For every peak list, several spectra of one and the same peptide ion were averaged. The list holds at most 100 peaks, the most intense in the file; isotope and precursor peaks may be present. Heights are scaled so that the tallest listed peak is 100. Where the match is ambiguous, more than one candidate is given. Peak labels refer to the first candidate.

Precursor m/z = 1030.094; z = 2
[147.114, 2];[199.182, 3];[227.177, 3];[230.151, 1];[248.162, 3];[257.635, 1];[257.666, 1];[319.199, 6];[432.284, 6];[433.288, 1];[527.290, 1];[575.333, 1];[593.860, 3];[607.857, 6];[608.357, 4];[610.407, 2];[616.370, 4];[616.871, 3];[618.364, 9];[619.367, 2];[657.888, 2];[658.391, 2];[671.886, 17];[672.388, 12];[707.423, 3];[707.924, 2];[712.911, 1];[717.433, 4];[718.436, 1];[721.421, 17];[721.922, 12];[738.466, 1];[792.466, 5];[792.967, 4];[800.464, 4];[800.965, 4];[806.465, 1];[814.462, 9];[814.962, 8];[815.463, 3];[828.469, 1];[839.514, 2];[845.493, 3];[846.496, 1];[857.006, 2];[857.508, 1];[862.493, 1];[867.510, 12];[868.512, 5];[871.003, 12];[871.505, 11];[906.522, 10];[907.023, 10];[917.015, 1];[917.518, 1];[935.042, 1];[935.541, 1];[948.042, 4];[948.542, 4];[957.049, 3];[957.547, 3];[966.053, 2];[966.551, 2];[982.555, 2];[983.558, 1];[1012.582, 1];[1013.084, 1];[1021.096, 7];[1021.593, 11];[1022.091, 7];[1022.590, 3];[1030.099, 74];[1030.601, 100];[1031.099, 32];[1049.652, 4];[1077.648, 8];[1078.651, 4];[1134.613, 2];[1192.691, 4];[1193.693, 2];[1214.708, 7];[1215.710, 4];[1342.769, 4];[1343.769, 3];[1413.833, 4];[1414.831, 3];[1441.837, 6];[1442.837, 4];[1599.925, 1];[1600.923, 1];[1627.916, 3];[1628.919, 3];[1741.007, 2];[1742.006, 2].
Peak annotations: 147.114 y1+ +K, 248.162 y2+ +T, 319.199 y3+ +A, 432.284 y4+ +L, 618.364 y5+ +W, 717.433 y6+ +V, 845.493 y7+ +Q, 982.555 y8+ +H, 1192.691 y10+ +PL, 917.015 y15++, 227.177 b2+ +II, 610.407 b5+ +INR, 738.466 b6+ +Q, 867.510 b7+ +E, 1077.648 b9+ +PL, 1214.708 b10+ +H, 607.857 b10++, 1342.769 b11+ +Q, 671.886 b11++, 1441.837 b12+ +V, 721.421 b12++, 1627.916 b13+ +W, 814.462 b13++, 1741.007 b14+ +L, 871.003 b14++, 906.522 b15++ +A, 957.049 b16++ +T, 230.151 y2-H2O+, 828.469 y7-NH3+, 712.911 b12-NH3++, 862.493 b14-NH3++, 948.042 b16-H2O++, 199.182 a2+, 839.514 a7+, 1049.652 a9+, 1413.833 a12+, 1599.925 a13+, 1021.096 precursor-H2O++, 1021.593 precursor-NH3++, 1030.099 precursor++, 575.333 internal-PLHQV, 433.288 y4+ iso1, 608.357 b10++ iso1, 619.367 y5+ iso1, 672.388 b11++ iso1, 718.436 y6+ iso1, 721.922 b12++ iso1, 814.962 b13++ iso1, 815.463 b13++ iso2, 846.496 y7+ iso1, 868.512 b7+ iso1, 871.505 b14++ iso1, 907.023 b15++ iso1, 917.518 y15++ iso1, 948.542 b16-H2O++ iso1, 957.547 b16++ iso1, 983.558 y8+ iso1, 1022.091 precursor-NH3++ iso1, 1022.590 precursor-NH3++ iso2, 1030.601 precursor++ iso1, 1031.099 precursor++ iso2, 1078.651 b9+ iso1, 1193.693 y10+ iso1, 1215.710 b10+ iso1, 1343.769 b11+ iso1, 1414.831 a12+ iso1, 1442.837 b12+ iso1, 1600.923 a13+ iso1, 1628.919 b13+ iso1, 1742.006 b14+ iso1
Match: IIINRQEPLHQVWLATK 0.99
PTMs: none | Chemical formula: C95H155N27O24 | Monoisotopic mass: 2058.1738 Da | Matched intensity: 91% | Protein: Iron-sulfur cluster assembly protein CyaY (cyaY, P27838) | Residues the ladder does not order: I3-R5, P8-L9

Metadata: The sample material stems from Escherichia coli. Fragmentation type: HCD.